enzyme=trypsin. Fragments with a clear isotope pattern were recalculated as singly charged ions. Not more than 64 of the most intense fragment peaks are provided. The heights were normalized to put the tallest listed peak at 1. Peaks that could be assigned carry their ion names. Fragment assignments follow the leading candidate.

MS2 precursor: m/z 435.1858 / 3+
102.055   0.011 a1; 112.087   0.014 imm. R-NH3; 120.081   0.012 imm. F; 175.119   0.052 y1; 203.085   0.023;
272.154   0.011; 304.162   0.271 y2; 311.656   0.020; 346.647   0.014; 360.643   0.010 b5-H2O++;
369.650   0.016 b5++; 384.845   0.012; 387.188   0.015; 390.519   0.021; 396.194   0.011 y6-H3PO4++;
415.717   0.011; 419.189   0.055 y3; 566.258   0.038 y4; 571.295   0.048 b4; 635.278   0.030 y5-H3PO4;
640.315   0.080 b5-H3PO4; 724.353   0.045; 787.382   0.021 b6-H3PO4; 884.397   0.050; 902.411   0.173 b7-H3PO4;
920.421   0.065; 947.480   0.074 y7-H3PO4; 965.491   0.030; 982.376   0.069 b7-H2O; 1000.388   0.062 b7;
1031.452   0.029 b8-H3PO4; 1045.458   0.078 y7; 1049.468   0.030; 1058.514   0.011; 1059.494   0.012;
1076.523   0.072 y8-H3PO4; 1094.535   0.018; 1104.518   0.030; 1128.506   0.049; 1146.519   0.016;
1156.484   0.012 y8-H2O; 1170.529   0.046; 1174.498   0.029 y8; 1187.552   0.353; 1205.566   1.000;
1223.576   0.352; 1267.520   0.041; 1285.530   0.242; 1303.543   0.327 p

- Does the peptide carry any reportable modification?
  Yes, it bears phosphorylation on S5.

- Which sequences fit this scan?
  EERRS[+79.9663]FDER
ID confidence: very strong

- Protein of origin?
  Uncharacterized protein (A0A913XP83), residues 1404 to 1412.

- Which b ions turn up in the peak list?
  b4, b5 and b7.

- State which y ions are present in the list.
  y1, y2, y3, y4, y7 and y8.